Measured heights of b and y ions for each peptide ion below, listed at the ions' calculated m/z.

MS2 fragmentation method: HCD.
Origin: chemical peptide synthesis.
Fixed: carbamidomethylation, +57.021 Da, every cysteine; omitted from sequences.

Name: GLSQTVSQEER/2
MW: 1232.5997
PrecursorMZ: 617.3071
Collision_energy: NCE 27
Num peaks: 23
171.113 25 b2
175.119 6 y1
258.145 11 b3
304.162 10 y2
324.651 1 y5++
386.203 4 b4
424.709 1 y7++
433.204 11 y3
487.251 9 b5
488.738 8 y8++
532.254 15 y9++
561.263 14 y4
586.320 6 b6
588.796 1 y10++
648.295 100 y5
673.352 1 b7
747.363 55 y6
801.410 1 b8
848.411 74 y7
930.453 1 b9
976.469 12 y8
1059.495 1 b10
1063.501 19 y9

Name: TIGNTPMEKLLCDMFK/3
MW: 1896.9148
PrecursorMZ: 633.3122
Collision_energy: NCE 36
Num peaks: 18
147.113 37 y1
215.139 37 b2
294.181 49 y2
425.222 30 y3
487.251 4 b5
540.249 13 y4
543.287 4 b10++
657.816 10 y10++
700.279 39 y5
706.343 100 y11++
756.867 14 y12++
813.363 50 y6
842.399 41 y14++
926.447 48 y7
1054.542 36 y8
1183.585 29 y9
1314.625 11 y10
1411.678 25 y11

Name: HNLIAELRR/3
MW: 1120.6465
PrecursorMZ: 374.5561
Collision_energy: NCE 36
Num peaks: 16
166.114 1 y2++
175.119 100 y1
222.656 56 y3++
252.109 46 b2
322.696 12 y5++
331.220 4 y2
365.193 26 b3
379.238 25 y6++
435.780 22 y7++
444.304 10 y3
478.277 6 b4
492.801 25 y8++
549.314 6 b5
573.347 8 y4
644.384 28 y5
757.468 12 y6

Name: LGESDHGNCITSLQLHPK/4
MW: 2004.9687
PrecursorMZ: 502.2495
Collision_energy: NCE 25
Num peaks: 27
147.113 1 y1
171.113 4 b2
191.116 1 y3++
244.166 8 y2
300.155 1 b3
311.687 1 y5++
320.140 1 b6++
368.229 1 y6++
381.224 2 y3
411.745 2 y7++
462.269 4 y8++
485.688 5 b9++
494.309 5 y4
502.261 100 y13+++
542.230 1 b10++
569.614 4 y15+++
588.277 1 b16+++
592.754 2 b11++
612.628 6 y16+++
622.367 8 y5
631.635 32 y17+++
636.270 2 b12++
684.359 1 y12++
735.451 2 y6
822.483 5 y7
923.531 5 y8
970.368 1 b9

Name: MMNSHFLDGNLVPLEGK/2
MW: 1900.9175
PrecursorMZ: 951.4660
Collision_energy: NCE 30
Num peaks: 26
147.113 3 y1
204.134 16 y2
263.088 1 b2
333.177 18 y3
377.131 2 b3
446.261 6 y4
464.163 1 b4
543.314 100 y5
574.237 6 b10++
601.222 10 b5
630.779 2 b11++
642.382 6 y6
719.888 1 y13++
748.291 12 b6
755.466 1 y7
861.375 8 b7
926.531 4 y9
976.402 9 b8
1033.423 1 b9
1041.557 2 y10
1147.466 12 b10
1154.642 4 y11
1260.550 17 b11
1301.710 3 y12
1359.618 16 b12
1438.769 1 y13

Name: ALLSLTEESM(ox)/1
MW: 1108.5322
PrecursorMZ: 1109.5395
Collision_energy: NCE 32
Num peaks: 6
166.053 84 y1
185.128 100 b2
253.085 98 y2
298.213 75 b3
385.245 94 b4
612.218 48 y5